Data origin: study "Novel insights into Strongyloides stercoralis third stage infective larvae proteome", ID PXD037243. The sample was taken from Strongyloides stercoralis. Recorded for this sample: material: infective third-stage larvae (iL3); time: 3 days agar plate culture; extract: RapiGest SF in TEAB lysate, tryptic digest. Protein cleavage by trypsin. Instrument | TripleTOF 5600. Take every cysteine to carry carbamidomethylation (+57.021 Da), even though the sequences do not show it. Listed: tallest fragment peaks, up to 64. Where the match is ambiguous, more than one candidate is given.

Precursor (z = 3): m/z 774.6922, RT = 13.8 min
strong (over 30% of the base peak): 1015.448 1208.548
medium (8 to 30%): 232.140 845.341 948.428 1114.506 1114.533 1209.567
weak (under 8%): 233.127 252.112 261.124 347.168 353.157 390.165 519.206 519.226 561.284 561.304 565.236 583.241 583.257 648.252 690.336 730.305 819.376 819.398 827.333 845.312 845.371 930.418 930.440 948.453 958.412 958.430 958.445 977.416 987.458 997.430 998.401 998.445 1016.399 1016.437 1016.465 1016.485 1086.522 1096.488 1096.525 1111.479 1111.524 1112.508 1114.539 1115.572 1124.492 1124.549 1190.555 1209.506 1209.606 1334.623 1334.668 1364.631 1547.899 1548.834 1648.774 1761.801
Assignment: NHTTEFDLGVPYEEETIDGR, confident
PTMs: none | Elemental formula: C100H148N26O38 | Mass error: +4.3 ppm | Cleavages seen: 15 of 19 | Protein's organism: Strongyloides stercoralis | Observed mass: 2321.055 Da | Residues the ladder does not order: N1-H2, T4-E5, T16-I17, G19-R20
Ions assigned: 1208.548 y10 | 1015.448 b9 | 1114.506 b10 | 948.428 y8 | 845.341 b7 | 232.140 y2 | 819.376 y7 | 1111.479 y9 | 233.127 int. PY-CO | 690.336 y6 | 1086.522 a10 | 261.124 int. PY | 390.165 int. PYE | 252.112 b2 | 730.305 b6 | 561.304 y5 | 583.241 b5 | 997.430 b9-H2O | 1364.631 y12 | 930.418 y8-H2O | 347.168 y3 | 353.157 b3 | 987.458 a9 | 1190.555 y10-H2O | 958.430 b8 | 519.206 int. PYEE | 648.252 int. PYEEE | 827.333 b7-H2O | 1096.488 b10-H2O | 565.236 b5-H2O